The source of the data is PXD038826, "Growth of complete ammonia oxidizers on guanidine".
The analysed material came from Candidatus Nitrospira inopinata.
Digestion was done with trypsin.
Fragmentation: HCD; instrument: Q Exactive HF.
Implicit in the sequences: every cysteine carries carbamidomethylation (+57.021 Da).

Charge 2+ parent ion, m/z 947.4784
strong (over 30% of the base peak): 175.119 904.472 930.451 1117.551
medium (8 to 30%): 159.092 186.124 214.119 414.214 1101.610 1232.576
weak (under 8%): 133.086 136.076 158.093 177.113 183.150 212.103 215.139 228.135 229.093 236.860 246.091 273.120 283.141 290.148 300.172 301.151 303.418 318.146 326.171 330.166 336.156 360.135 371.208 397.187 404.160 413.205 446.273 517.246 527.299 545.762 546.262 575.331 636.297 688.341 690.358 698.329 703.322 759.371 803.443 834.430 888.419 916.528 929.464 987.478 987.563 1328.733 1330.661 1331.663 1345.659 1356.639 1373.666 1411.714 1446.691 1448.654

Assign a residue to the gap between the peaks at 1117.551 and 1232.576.
The residue mass of aspartate (D) is 115.027, which matches the gap of 115.025.

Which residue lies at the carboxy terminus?
It is arginine (R).

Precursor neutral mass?
1892.942 Da. Working: subtract the proton mass 1.00728 from the m/z, then multiply by 2.

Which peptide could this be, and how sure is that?
NVSFTIDPGEVVCLMGR, fairly high

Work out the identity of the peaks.
158.093 [y(1)-17], 175.119 [y(1)], 186.124 [a(2)], 214.119 [b(2)], 283.141 [b(3)-18], 301.151 [b(3)], 318.146 [SFT-18 internal], 326.171 [IDP internal], 330.166 [TID internal], 336.156 [SFT internal], 636.297 [y(5)], 759.371 [b(7)-18], 834.430 [y(7)], 1117.551 [y(10)], 1232.576 [y(11)], 1345.659 [y(12)]

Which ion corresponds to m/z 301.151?
It is b(3) at m/z 301.151: the first 3 residues (NVS), charge 1+.

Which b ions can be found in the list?
b2 and b3.

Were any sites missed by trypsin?
No missed cleavages.